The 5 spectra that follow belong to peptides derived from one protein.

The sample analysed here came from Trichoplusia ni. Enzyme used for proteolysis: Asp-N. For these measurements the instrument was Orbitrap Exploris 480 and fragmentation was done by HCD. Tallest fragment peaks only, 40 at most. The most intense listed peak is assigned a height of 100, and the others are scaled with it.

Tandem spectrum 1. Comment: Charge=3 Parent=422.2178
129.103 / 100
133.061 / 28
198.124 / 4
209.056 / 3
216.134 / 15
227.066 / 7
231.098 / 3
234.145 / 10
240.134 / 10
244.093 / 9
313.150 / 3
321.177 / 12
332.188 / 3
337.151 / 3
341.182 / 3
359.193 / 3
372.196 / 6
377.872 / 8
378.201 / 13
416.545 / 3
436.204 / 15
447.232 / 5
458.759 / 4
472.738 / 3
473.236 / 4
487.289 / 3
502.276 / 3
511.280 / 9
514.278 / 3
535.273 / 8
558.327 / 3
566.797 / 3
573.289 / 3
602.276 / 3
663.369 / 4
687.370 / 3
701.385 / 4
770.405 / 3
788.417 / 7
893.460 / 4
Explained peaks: y2 (234.145) | y3 (321.177) | y4 (436.204) | y5 (535.273) | y6 (663.369) | y6^2 (332.188) | y8 (893.460) | y8^2 (447.232) | y9^2 (511.280) | b2 (244.093) | b4 (473.236) | b5 (602.276) | b8^2 (472.738) | y2-H2O (216.134) | y9-H2O^2 (502.276) | y10-NH3^2 (566.797) | b2-NH3 (227.066) | precursor-NH3^3 (416.545) | KTE-H2O internal (341.182) | KTE internal (359.193) | KTEK internal (487.289)
Suggested sequence: DQKTEKVDSKS
Match probability: 99%

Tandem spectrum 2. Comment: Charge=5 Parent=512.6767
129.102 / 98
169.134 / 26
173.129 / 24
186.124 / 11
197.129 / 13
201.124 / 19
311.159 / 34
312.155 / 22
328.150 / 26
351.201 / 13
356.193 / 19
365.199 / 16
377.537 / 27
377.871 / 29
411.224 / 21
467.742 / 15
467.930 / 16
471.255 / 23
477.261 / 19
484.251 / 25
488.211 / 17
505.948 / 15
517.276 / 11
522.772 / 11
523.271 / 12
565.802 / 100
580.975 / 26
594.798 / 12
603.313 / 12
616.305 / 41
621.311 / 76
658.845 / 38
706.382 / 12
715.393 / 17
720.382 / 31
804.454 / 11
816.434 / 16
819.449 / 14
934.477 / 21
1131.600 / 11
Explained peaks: y3 (328.150) | y4 (484.251) | y5 (621.311) | y5^2 (311.159) | y6 (720.382) | y7 (819.449) | y8 (934.477) | y8^2 (467.742) | y9^2 (517.276) | y10^2 (565.802) | y10^3 (377.537) | y14^3 (505.948) | b4 (488.211) | b5 (616.305) | b6^2 (365.199) | b9^2 (522.772) | b11^2 (594.798) | b12^2 (658.845) | b13^2 (715.393) | b13^3 (477.261) | b16^3 (580.975) | b6-H2O^2 (356.193) | b13-H2O^2 (706.382) | PV-CO internal (169.134) | TV-CO internal (173.129) | GK internal (186.124) | PV internal (197.129) | TV internal (201.124) | PVD internal (312.155) | PVDV internal (411.224) | y10^3+i (377.871) | b9^2+i (523.271)
Suggested sequence: DRSEKLTVDSGKLPVDVVHRPPD
Match probability: 99%

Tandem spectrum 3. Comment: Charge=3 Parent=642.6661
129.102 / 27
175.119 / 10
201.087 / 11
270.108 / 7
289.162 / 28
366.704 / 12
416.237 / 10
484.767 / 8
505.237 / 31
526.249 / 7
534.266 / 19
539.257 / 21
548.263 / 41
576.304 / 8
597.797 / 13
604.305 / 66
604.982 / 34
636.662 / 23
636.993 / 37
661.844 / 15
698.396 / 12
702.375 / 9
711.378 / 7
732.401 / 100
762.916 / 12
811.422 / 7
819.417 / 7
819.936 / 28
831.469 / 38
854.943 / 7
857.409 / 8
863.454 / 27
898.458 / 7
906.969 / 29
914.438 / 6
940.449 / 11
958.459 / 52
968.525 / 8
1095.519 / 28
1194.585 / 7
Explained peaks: y1 (175.119) | y2 (289.162) | y4 (505.237) | y5 (604.305) | y6 (732.401) | y6^2 (366.704) | y7 (831.469) | y7^2 (416.237) | y8 (968.525) | y8^2 (484.767) | y12^2 (698.396) | y13^2 (762.916) | y14^2 (819.936) | y15^2 (863.454) | y16^2 (906.969) | y16^3 (604.982) | b2 (201.087) | b8 (857.409) | b9 (958.459) | b10 (1095.519) | b10^2 (548.263) | b11 (1194.585) | b11^2 (597.797) | b12^2 (661.844) | b13^2 (711.378) | b15^2 (819.417) | y14-NH3^2 (811.422) | y15-NH3^2 (854.943) | y16-NH3^2 (898.458) | b3-H2O (270.108) | b9-H2O (940.449) | b10-H2O^2 (539.257) | b13-H2O^2 (702.375) | precursor-H2O^3 (636.662) | precursor-NH3^3 (636.993)
Suggested sequence: [Acetyl]-ASSNEARVTHVKVSENR
Match probability: 99%

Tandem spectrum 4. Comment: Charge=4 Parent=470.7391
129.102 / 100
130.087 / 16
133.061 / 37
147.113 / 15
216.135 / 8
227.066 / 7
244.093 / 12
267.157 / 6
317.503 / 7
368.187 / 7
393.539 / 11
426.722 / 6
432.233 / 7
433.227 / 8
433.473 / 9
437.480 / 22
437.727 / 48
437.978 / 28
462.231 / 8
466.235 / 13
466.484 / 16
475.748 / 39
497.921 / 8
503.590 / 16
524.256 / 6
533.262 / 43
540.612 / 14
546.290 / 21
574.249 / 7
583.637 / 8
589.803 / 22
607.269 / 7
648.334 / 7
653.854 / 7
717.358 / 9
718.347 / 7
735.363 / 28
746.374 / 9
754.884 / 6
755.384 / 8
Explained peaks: y1 (147.113) | y4^2 (267.157) | y5 (648.334) | y6 (735.363) | y6^2 (368.187) | y7^2 (432.233) | y8^2 (475.748) | y8^3 (317.503) | y9^2 (533.262) | y10^2 (589.803) | y10^3 (393.539) | y11^2 (653.854) | y13^2 (754.884) | y13^3 (503.590) | y14^3 (546.290) | b2 (244.093) | b5 (574.249) | y1-H2O (129.102) | y1-NH3 (130.087) | y6-H2O (717.358) | y9-H2O^2 (524.256) | y13-NH3^2 (746.374) | b2-NH3 (227.066) | precursor-H2O^4 (466.235) | precursor-NH3^4 (466.484) | KS internal (216.135) | y13^2+i (755.384)
Suggested sequence: DQKSDKLDSKSDRTEK
Match probability: 99%

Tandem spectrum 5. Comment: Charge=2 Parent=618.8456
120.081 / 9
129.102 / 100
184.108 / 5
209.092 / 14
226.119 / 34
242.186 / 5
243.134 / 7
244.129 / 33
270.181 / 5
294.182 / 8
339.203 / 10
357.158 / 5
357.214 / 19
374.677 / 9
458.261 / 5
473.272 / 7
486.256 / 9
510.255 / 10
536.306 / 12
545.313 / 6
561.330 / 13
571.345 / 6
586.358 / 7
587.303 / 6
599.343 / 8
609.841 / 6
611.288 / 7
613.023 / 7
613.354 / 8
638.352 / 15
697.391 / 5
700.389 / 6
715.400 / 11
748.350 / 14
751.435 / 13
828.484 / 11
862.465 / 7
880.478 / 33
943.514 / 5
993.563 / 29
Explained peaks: y2 (294.182) | y4 (510.255) | y5 (638.352) | y6 (751.435) | y7 (880.478) | y8 (993.563) | y9^2 (561.330) | b2 (244.129) | b3 (357.214) | b4 (486.256) | b5 (599.343) | b8 (943.514) | b9^2 (536.306) | y7-H2O (862.465) | b2-H2O (226.119) | b3-H2O (339.203) | a4 (458.261) | a5 (571.345) | precursor-H2O^2 (609.841) | KI internal (242.186) | IE internal (243.134) | KSEK internal (473.272) | imm(F) (120.081)
Suggested sequence: DKIEIKSEKF
Match probability: 99%

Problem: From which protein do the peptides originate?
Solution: Uncharacterized protein LOC113496134 (LOC113496134, A0A7E5VRY9).

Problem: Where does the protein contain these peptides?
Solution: ASSNEARVTHVKVSENR (2-18), DKIEIKSEKF (862-871), DQKTEKVDSKS (872-882), DQKSDKLDSKSDRTEK (943-958), DRSEKLTVDSGKLPVDVVHRPPD (1028-1050).

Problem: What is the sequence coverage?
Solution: The sequence coverage is 77 of 1050 residues, equal to 7%.